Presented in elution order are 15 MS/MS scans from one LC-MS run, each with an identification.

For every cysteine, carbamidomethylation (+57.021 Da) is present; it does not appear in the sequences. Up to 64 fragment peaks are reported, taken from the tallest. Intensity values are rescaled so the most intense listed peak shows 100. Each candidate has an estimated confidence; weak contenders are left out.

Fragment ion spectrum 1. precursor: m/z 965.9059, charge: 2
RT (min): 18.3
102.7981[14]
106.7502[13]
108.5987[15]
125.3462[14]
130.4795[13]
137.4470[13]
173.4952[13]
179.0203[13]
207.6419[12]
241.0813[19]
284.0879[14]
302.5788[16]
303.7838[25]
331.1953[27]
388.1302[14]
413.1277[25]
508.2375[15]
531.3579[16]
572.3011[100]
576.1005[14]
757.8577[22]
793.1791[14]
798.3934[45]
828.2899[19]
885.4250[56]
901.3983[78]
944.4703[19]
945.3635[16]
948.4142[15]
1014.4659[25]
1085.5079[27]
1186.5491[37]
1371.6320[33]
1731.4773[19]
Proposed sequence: EEDGEGGATAESPEPGSPSK (0.90)
Elemental formula: C77H119N21O37
Monoisotopic mass: 1929.8076 Da
Error: -5.3 ppm
Protein match: Alpha-adducin-like (LOC116296815, A0A6P8HWJ8)
Location: 577-596
Neutral mass: 1929.797 Da
Residues the ladder does not order: E1-E5, G6-A8, P13-E14, P15-S17, P18-K20
Annotation: y3 331.1953; y6 572.3011; y8 798.3934; y9 885.4250; y10 1014.4659; y11 1085.5079; y12 1186.5491; y15 1371.6320; b2-18 241.0813; b4-18 413.1277; b9-18 828.2899

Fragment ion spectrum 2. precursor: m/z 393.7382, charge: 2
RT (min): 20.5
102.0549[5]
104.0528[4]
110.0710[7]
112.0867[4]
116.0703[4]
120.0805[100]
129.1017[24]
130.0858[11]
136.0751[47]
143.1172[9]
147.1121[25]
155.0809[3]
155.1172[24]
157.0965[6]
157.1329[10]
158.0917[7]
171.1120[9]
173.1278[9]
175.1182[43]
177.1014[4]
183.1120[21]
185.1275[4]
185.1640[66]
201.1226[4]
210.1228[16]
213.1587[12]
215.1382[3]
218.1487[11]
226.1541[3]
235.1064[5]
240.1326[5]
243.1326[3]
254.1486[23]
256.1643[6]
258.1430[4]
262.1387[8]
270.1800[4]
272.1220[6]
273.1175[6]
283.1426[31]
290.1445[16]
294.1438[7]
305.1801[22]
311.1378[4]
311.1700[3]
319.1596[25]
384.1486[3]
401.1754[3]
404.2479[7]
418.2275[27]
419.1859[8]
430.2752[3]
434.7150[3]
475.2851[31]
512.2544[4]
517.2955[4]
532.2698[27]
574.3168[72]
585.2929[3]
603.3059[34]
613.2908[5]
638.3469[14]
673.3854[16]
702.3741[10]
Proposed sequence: LVGVVGDK (0.99)
Elemental formula: C35H63N9O11
Monoisotopic mass: 785.4647 Da
Error: -3.6 ppm
Protein match: Proteasome subunit alpha type (LOC116300557, A0A6P8ICJ1)
Location: 108-115
Neutral mass: 785.462 Da
Residues the ladder does not order: none
Annotation: y1 147.1121; y2 262.1387; y3 319.1596; y4 418.2275; y5 517.2955; y6 574.3168; y7 673.3854; b2 213.1587; b3 270.1800; y1-18 129.1017; y1-17 130.0858; a2 185.1640; internal VGV 256.1643; internal VGD 272.1220

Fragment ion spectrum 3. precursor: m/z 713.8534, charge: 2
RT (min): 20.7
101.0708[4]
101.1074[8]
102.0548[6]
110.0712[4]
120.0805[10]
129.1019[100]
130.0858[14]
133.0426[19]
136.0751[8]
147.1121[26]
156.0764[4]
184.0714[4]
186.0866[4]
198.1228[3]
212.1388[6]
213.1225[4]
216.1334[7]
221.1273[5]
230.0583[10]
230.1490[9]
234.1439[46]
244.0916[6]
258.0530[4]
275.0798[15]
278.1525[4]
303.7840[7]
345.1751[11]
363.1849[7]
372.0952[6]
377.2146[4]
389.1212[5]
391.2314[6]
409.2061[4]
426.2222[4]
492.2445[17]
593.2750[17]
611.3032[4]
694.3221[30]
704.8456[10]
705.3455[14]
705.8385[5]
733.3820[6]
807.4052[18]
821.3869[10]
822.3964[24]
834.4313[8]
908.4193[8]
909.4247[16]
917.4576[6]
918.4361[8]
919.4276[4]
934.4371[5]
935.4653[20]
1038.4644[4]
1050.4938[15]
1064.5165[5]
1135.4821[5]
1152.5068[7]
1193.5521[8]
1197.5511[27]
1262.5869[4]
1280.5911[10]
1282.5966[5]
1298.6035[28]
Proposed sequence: KTFDQLTTEESK (0.99)
Elemental formula: C61H99N15O24
Monoisotopic mass: 1425.6987 Da
Error: -4.5 ppm
Protein match: Reticulocalbin-3 (LOC116296008, A0A6P8HWS6)
Location: 62-73
Neutral mass: 1425.692 Da
Residues the ladder does not order: T8-E9
Annotation: y1 147.1121; y2 234.1439; y3 363.1849; y5 593.2750; y6 694.3221; y7 807.4052; y9 1050.4938; y10 1197.5511; y11 1298.6035; b2 230.1490; b3 377.2146; b4 492.2445; b6 733.3820; b7 834.4313; b9 1064.5165; b10 1193.5521; b11 1280.5911; y1-18 129.1019; y1-17 130.0858; y2-18 216.1334; y3-18 345.1751; y8-17 918.4361; b2-18 212.1388; b2-17 213.1225; b7-17^2+ 409.2061; b8-18 917.4576; b11-18 1262.5869; a1 101.1074; p-18^2+ 704.8456; p-17^2+ 705.3455; internal DQ 244.0916; immonium Q 101.0708; immonium E 102.0548; immonium F 120.0805

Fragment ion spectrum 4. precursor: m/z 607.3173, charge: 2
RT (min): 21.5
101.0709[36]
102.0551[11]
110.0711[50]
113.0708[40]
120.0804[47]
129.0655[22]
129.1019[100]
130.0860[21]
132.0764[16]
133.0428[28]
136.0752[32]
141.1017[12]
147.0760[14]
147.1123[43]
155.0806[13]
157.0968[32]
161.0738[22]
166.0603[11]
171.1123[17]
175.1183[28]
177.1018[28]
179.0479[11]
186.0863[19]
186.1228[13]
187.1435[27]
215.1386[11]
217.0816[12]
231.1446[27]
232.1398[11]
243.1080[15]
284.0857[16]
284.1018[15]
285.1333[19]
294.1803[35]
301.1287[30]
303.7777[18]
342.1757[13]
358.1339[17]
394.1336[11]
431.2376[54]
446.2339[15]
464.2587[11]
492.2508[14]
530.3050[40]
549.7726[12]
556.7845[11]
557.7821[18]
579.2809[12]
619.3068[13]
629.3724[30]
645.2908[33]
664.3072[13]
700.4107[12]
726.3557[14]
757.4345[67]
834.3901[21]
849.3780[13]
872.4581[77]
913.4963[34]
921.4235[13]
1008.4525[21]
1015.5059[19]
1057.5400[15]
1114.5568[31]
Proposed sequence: VGGQDGAVVHFK (0.99)
Elemental formula: C54H84N16O16
Monoisotopic mass: 1212.6251 Da
Error: -4.2 ppm
Protein match: Small ubiquitin-related modifier (LOC116308816, A0A6P8JFU1)
Location: 21-32
Neutral mass: 1212.620 Da
Residues the ladder does not order: G3-Q4
Annotation: y1 147.1123; y2 294.1803; y3 431.2376; y4 530.3050; y5 629.3724; y6 700.4107; y7 757.4345; y8 872.4581; y10 1057.5400; y11 1114.5568; y11^2+ 557.7821; b2 157.0968; b4 342.1757; y1-17 130.0860; y9-17^2+ 492.2508; a2 129.1019; a3 186.1228; internal GA 129.0655; internal AV 171.1123; internal GQ 186.0863; internal GGQ 243.1080; internal HF 285.1333; internal GGQD 358.1339; immonium Q 101.0709; immonium H 110.0711; immonium F 120.0804

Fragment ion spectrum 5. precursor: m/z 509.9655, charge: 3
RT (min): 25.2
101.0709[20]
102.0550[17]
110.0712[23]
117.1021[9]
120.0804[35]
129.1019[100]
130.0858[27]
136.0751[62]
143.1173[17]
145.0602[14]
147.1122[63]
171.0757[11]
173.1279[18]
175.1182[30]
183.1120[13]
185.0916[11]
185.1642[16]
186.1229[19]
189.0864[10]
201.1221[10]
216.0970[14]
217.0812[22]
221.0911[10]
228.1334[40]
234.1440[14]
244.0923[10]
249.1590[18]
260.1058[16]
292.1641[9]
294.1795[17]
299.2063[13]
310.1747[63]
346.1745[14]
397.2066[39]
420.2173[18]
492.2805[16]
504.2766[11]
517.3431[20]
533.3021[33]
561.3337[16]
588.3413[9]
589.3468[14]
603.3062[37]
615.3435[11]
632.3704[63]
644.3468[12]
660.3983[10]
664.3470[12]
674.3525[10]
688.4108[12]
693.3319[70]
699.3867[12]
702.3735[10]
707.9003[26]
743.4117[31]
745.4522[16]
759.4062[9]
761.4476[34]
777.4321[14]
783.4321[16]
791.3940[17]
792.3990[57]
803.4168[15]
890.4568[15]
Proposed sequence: IGKLENQIDTLRK (0.99)
Elemental formula: C66H118N20O21
Monoisotopic mass: 1526.8780 Da
Error: -2.2 ppm
Protein match: Major antigen-like (LOC116302485, A0A6P8ILG1)
Location: 950-962
Neutral mass: 1526.875 Da
Residues the ladder does not order: G2-K3, L4-Q7, T10-R12
Annotation: y1 147.1122; y4 517.3431; y5 632.3704; y6 745.4522; y10^2+ 615.3435; y12^2+ 707.9003; b3 299.2063; b7 783.4321; y1-18 129.1019; y1-17 130.0858; y12-17^2+ 699.3867; a2 143.1173; immonium Q 101.0709; immonium E 102.0550

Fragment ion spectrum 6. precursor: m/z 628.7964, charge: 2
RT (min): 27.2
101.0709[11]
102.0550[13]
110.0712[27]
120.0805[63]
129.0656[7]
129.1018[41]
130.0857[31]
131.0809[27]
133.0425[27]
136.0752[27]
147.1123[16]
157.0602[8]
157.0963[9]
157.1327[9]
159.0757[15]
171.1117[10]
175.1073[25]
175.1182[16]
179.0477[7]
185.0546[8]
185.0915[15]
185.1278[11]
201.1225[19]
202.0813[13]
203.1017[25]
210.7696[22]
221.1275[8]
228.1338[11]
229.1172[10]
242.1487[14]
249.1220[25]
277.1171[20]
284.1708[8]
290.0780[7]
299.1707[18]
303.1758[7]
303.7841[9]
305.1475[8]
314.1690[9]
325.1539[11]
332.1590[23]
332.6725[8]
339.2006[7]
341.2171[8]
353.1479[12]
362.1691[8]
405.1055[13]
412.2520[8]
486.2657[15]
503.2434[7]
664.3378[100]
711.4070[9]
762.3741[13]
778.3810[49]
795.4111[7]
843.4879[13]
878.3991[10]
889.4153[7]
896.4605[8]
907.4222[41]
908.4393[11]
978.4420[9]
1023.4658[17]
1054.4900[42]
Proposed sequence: TTFENPTYAGR (0.99)
Elemental formula: C55H81N15O19
Monoisotopic mass: 1255.5833 Da
Error: -4.0 ppm
Protein match: Integrin beta (LOC116295643, A0A6P8I3A9)
Location: 774-784
Neutral mass: 1255.578 Da
Residues the ladder does not order: P6-Y8, A9-G10
Annotation: y1 175.1182; y3 303.1758; y6 664.3378; y6^2+ 332.6725; y7 778.3810; y8 907.4222; y9 1054.4900; b2 203.1017; y8-18 889.4153; b2-18 185.0915; b3-18 332.1590; a2 175.1073; internal AG-28 101.0709; internal AG 129.0656; internal TF-28 221.1275; internal TF 249.1220; internal FE 277.1171; internal PTY 362.1691; immonium E 102.0550; immonium F 120.0805; immonium Y 136.0752

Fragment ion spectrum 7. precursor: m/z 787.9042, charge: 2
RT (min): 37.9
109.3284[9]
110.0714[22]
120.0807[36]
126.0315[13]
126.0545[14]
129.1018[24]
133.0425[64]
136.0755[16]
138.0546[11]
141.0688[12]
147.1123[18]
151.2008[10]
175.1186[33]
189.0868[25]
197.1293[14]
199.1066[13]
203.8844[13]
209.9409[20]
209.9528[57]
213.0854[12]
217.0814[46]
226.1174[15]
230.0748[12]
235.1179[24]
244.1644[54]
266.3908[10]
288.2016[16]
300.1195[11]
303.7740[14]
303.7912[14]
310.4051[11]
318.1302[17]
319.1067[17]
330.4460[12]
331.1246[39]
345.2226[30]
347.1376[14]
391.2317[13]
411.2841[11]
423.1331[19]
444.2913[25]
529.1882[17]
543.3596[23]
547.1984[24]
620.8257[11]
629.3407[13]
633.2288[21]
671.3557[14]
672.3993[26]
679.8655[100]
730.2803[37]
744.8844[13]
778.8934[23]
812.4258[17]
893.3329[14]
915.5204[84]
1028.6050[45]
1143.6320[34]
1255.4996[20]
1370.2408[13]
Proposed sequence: SETNDLKDEVVGLR (0.99)
Elemental formula: C65H111N19O26
Monoisotopic mass: 1573.7948 Da
Error: -0.6 ppm
Protein match: Major antigen-like (LOC116302482, A0A6P8ILJ0)
Location: 1577-1590
Neutral mass: 1573.794 Da
Residues the ladder does not order: S1-E2, K7-D8
Annotation: y1 175.1186; y2 288.2016; y3 345.2226; y4 444.2913; y5 543.3596; y6 672.3993; y8 915.5204; y9 1028.6050; y10 1143.6320; y11^2+ 629.3407; y12^2+ 679.8655; b2 217.0814; b3 318.1302; b5 547.1984; y11-17^2+ 620.8257; y12-17^2+ 671.3557; b3-18 300.1195; b5-18 529.1882; a2 189.0868; p-18^2+ 778.8934; internal ND 230.0748; internal TND 331.1246

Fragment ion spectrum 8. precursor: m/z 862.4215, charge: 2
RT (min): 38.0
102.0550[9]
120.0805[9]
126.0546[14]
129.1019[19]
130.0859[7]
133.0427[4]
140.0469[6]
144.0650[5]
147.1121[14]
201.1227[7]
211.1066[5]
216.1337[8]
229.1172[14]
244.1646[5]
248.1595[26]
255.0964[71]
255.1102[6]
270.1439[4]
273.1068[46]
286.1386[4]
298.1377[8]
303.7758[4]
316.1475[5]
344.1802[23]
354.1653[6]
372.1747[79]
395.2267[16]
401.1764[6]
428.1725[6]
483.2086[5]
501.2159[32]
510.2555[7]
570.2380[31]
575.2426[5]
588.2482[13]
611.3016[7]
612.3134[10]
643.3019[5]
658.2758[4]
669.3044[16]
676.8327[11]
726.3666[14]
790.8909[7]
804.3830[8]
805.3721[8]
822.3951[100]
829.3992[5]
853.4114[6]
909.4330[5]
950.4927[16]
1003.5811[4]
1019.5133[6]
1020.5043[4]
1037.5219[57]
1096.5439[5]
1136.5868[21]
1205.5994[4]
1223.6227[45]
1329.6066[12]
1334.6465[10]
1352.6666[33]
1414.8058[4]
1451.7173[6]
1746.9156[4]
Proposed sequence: (ac)-TEVESVSKPNTDFTK (0.99)
Elemental formula: C74H118N18O29
Monoisotopic mass: 1722.8312 Da
Error: -1.6 ppm
Protein match: La-related protein 1B-like (LOC116291868, A0A6P8HJB4)
Location: 2-16
Neutral mass: 1722.828 Da
Residues the ladder does not order: P9-N10
Annotation: y1 147.1121; y2 248.1595; y3 395.2267; y4 510.2555; y5 611.3016; y7 822.3951; y8 950.4927; y9 1037.5219; y10 1136.5868; y11 1223.6227; y11^2+ 612.3134; y12 1352.6666; y12^2+ 676.8327; y13 1451.7173; y13^2+ 726.3666; y14^2+ 790.8909; b1 144.0650; b2 273.1068; b3 372.1747; b4 501.2159; b5 588.2482; b12 1329.6066; y1-18 129.1019; y1-17 130.0859; y7-18 804.3830; y7-17 805.3721; y9-18 1019.5133; y9-17 1020.5043; y11-18 1205.5994; y12-18 1334.6465; b2-18 255.0964; b3-18 354.1653; b4-18 483.2086; b5-18 570.2380; b6-18 669.3044; a3 344.1802; p-18^2+ 853.4114; internal EV-28 201.1227; internal EV-18 211.1066; internal SK 216.1337; internal EV 229.1172; internal VES-18 298.1377; internal VES 316.1475; internal PNTD 428.1725; internal PNTDF 575.2426; immonium E 102.0550; immonium F 120.0805

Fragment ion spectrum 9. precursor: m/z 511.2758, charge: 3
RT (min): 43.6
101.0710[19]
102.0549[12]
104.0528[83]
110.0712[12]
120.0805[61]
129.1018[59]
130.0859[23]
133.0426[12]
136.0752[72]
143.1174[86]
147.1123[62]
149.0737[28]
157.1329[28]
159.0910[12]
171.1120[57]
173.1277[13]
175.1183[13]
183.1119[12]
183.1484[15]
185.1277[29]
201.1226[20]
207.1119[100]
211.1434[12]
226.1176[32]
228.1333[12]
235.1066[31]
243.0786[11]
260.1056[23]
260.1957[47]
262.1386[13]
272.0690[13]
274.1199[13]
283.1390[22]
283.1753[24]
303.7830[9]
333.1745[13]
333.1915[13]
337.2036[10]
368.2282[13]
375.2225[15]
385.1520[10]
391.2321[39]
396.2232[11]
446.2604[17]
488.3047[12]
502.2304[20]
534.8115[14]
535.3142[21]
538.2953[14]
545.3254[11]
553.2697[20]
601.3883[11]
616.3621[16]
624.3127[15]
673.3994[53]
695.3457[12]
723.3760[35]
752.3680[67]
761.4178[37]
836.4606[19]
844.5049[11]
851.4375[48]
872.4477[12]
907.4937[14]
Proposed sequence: APGAIGAYSQAVIADK (0.99)
Elemental formula: C68H110N18O22
Monoisotopic mass: 1530.8042 Da
Error: +0.9 ppm
Protein match: 2-iminobutanoate/2-iminopropanoate deaminase-like isoform X2 (LOC116288938, A0A6P8HGF7)
Location: 22-37
Neutral mass: 1530.806 Da
Residues the ladder does not order: A1-G3, A4-A7, Y8-Q10
Annotation: y1 147.1123; y2 262.1386; y3 333.1745; y4 446.2604; y5 545.3254; y6 616.3621; b3 226.1176; b7 538.2953; y1-18 129.1018; y1-17 130.0859; immonium Q 101.0710; immonium Y 136.0752

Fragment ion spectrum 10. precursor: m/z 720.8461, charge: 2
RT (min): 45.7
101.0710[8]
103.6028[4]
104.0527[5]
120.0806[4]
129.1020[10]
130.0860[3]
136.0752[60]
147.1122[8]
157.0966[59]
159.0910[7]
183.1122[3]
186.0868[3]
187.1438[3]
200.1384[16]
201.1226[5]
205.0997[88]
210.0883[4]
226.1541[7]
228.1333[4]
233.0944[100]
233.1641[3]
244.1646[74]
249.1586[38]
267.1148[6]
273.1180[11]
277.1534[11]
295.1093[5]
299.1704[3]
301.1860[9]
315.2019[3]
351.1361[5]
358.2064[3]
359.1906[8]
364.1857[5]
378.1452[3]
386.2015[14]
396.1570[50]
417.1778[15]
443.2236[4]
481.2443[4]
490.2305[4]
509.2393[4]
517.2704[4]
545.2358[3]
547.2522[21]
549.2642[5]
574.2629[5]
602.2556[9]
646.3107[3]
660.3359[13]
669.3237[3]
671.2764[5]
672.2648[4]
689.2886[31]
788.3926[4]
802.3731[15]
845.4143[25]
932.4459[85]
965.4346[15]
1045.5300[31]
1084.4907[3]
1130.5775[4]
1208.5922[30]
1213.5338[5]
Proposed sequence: TMYISGQLGMDPK (0.99)
Elemental formula: C62H101N15O20S2
Monoisotopic mass: 1439.6789 Da
Error: -0.9 ppm
Protein match: 2-iminobutanoate/2-iminopropanoate deaminase-like isoform X2 (LOC116288938, A0A6P8HGF7)
Location: 38-50
Neutral mass: 1439.678 Da
Residues the ladder does not order: T1-M2
Annotation: y1 147.1122; y2 244.1646; y3 359.1906; y4 490.2305; y5 547.2522; y6 660.3359; y7 788.3926; y8 845.4143; y9 932.4459; y10 1045.5300; y11 1208.5922; b2 233.0944; b3 396.1570; b4 509.2393; y1-18 129.1020; y1-17 130.0860; y2-18 226.1541; b3-18 378.1452; a2 205.0997; a4 481.2443; internal IS-18 183.1122; internal GQ 186.0868; internal IS 201.1226; internal YI-28 249.1586; internal MY-28 267.1148; internal SGQ 273.1180; internal YI 277.1534; internal MY 295.1093; internal GQL 299.1704; internal YIS 364.1857; internal ISGQ 386.2015; internal LGMD 417.1778; immonium Q 101.0710; immonium M 104.0527; immonium Y 136.0752

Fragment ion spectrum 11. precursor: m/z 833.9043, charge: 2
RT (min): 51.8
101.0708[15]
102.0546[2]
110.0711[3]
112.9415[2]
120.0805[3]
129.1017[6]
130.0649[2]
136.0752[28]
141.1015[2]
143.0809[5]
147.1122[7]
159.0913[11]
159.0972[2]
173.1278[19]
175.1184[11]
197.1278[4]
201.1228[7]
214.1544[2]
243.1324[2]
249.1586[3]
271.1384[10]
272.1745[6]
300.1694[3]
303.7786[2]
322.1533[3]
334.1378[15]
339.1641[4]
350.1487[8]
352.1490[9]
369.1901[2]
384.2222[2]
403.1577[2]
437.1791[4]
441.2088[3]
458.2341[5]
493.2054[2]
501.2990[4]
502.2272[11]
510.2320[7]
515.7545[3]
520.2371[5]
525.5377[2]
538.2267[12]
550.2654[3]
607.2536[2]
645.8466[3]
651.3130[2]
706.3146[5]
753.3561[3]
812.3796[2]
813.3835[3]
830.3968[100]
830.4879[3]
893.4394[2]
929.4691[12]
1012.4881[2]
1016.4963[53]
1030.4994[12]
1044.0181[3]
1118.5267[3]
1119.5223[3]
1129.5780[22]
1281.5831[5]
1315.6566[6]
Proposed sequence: TSYWISVPSSTPADR (0.99)
Elemental formula: C74H111N19O25
Monoisotopic mass: 1665.7999 Da
Error: -3.5 ppm
Protein match: Protocadherin-like protein (LOC116305383, A0A6P8IZC5)
Location: 883-897
Neutral mass: 1665.794 Da
Residues the ladder does not order: T1-Y3, P8-T11, P12-D14
Annotation: y1 175.1184; y4 458.2341; y8 830.3968; y9 929.4691; y10 1016.4963; y11 1129.5780; y12 1315.6566; b3 352.1490; b4 538.2267; b5 651.3130; y4-17 441.2088; y8-18 812.3796; b3-18 334.1378; a4 510.2320; internal IS-28 173.1278; internal VP 197.1278; internal IS 201.1228; internal WI-28 272.1745; internal WI 300.1694; internal YW-28 322.1533; internal YW 350.1487; internal SYW 437.1791; internal SYWI 550.2654; immonium Y 136.0752; immonium W 159.0913

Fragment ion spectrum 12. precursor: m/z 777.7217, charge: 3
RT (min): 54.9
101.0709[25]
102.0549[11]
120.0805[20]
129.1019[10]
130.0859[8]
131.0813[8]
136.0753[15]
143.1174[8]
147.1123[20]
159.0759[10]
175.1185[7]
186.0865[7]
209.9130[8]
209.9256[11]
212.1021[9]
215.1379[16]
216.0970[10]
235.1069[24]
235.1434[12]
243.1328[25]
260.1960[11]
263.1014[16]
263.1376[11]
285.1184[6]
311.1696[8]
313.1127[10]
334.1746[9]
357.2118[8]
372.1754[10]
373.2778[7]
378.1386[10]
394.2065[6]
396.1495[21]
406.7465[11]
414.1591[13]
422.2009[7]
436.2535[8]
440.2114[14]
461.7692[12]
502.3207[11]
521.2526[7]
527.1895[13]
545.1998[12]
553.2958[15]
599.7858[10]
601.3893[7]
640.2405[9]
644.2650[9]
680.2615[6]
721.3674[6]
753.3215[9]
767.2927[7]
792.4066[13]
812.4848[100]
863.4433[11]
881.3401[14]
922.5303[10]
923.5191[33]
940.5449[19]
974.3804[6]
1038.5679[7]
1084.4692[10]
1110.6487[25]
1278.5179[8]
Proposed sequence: EGGSTMVDNTTQGIQPNVEILK (0.90)
Elemental formula: C97H163N27O37S
Monoisotopic mass: 2330.1424 Da
Error: +0.4 ppm
Protein match: Phosphotriesterase-related protein-like (LOC116288814, A0A6P8H7Q8)
Location: 91-112
Neutral mass: 2330.143 Da
Residues the ladder does not order: E1-Q12, P16-N17
Annotation: y1 147.1123; y2 260.1960; y3 373.2778; y4 502.3207; y5 601.3893; y7 812.4848; y7^2+ 406.7465; y8 940.5449; y10 1110.6487; b13 1278.5179; y1-18 129.1019; y1-17 130.0859; y8-18 922.5303; y8-17 923.5191; y8-18^2+ 461.7692; b4-18 313.1127; b5-18 414.1591; b6-18 545.1998; b7-18 644.2650; b10-18 974.3804; a1 102.0549; a2 159.0759; a3 216.0970; internal QG 186.0865; internal PN 212.1021; internal EI-28 215.1379; internal EI 243.1328; internal PNV 311.1696; internal PNVE 440.2114; internal PNVEI 553.2958; immonium Q 101.0709

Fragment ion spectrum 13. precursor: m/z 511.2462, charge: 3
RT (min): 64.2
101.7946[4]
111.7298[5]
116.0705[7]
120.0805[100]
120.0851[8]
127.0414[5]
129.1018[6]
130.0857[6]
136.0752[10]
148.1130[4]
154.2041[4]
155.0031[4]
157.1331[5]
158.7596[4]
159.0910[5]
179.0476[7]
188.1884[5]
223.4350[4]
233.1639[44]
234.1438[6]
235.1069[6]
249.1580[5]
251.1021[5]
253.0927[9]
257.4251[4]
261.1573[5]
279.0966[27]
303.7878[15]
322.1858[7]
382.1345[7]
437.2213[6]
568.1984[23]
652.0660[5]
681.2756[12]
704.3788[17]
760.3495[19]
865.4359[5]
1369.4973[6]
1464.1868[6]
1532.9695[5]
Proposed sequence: DHEADIFDELISK (0.99)
Elemental formula: C67H102N16O25
Monoisotopic mass: 1530.7202 Da
Error: -2.2 ppm
Protein match: cAMP-regulated phosphoprotein 21-like (LOC116307803, A0A6P8J2X5)
Location: 1001-1013
Neutral mass: 1530.717 Da
Residues the ladder does not order: D1-H2, A4-D5, D8-I11, S12-K13
Annotation: y2 234.1438; y6 704.3788; b2 253.0927; b3 382.1345; b5 568.1984; b6 681.2756; y1-18 129.1018; y1-17 130.0857; internal IF-28 233.1639; internal IF 261.1573; immonium F 120.0805

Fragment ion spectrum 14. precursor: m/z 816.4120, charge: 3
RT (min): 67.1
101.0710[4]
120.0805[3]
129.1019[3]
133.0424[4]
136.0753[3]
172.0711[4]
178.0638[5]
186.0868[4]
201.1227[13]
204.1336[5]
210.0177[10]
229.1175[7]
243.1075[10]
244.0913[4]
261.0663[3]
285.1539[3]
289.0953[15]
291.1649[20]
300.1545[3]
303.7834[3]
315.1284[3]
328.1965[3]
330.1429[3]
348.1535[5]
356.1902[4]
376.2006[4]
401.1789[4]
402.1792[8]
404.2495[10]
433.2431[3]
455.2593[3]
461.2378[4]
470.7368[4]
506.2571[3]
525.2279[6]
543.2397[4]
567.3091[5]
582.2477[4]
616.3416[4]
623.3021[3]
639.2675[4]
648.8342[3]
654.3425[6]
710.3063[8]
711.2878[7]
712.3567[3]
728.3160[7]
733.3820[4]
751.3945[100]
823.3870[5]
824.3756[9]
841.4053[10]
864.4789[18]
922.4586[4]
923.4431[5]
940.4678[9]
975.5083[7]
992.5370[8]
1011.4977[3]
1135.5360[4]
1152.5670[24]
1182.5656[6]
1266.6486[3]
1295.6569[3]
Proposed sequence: EVANEGGALVAGNICQIPSYLSGK (0.99)
Elemental formula: C105H171N29O36S
Monoisotopic mass: 2446.2162 Da
Error: -0.8 ppm
Protein match: Betaine--homocysteine S-methyltransferase 1-like isoform X1 (LOC116297504, A0A6P8I1E8)
Location: 102-125
Neutral mass: 2446.214 Da
Residues the ladder does not order: E1-V2, N4-E5, G6-A8, G12-N13, G23-K24
Annotation: y2 204.1336; y3 291.1649; y4 404.2495; y5 567.3091; y6 654.3425; y7 751.3945; y7^2+ 376.2006; y8 864.4789; y9 992.5370; y10 1152.5670; b2 229.1175; b3 300.1545; b5 543.2397; b8 728.3160; b9 841.4053; b10 940.4678; b11 1011.4977; b13 1182.5656; b14 1295.6569; y1-18 129.1019; y7-18 733.3820; y9-17 975.5083; y10-17 1135.5360; b5-18 525.2279; b6-18 582.2477; b7-18 639.2675; b8-18 710.3063; b8-17 711.2878; b9-18 823.3870; b9-17 824.3756; b10-18 922.4586; b10-17 923.4431; a2 201.1227; internal GN 172.0711; internal AN 186.0868; internal AGN 243.1075; internal NE 244.0913; internal VAN 285.1539; internal CQ 289.0953; internal ANE 315.1284; internal PSY-18 330.1429; internal PSY 348.1535; internal AGNI 356.1902; internal ICQ 402.1792; internal IPSY 461.2378; immonium Q 101.0710; immonium C(cam) 133.0424; immonium Y 136.0753

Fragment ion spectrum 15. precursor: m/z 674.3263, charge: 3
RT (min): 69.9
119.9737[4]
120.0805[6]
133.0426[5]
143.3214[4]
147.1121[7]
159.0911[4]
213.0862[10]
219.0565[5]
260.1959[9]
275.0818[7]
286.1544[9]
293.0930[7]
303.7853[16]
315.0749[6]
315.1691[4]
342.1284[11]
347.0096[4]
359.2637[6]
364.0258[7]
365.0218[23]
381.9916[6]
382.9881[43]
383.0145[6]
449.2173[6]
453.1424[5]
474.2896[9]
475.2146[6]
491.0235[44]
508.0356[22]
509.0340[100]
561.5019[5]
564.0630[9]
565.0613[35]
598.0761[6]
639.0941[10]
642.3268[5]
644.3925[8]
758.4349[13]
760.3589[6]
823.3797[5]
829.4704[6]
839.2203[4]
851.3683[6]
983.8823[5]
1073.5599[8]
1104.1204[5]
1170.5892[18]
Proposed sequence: VWYECIPDEANAVDVLK (0.99)
Elemental formula: C91H137N21O29S
Monoisotopic mass: 2019.9612 Da
Error: -2.0 ppm
Protein match: Cuticle collagen 1-like (LOC116299669, A0A6P8IDG1)
Location: 254-270
Neutral mass: 2019.957 Da
Residues the ladder does not order: V1-W2, E4-I6, D8-E9, A12-V13
Annotation: y1 147.1121; y2 260.1959; y3 359.2637; y4 474.2896; y6 644.3925; y7 758.4349; y8 829.4704; y10 1073.5599; y11 1170.5892; b2 286.1544; b3 449.2173; b6 851.3683; a6 823.3797; immonium C(cam) 133.0426; immonium W 159.0911

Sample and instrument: This sample is of Actinia fragacea origin. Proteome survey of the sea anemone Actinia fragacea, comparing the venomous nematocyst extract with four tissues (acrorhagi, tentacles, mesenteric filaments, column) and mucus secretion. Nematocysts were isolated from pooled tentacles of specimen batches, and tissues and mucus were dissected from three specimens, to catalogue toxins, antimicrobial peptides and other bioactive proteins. Recorded for this sample: extract: SDT buffer protein extract, trypsin digest. Proteolysis: trypsin. Mass spectrometer: Q Exactive HF. Fragmentation method: HCD.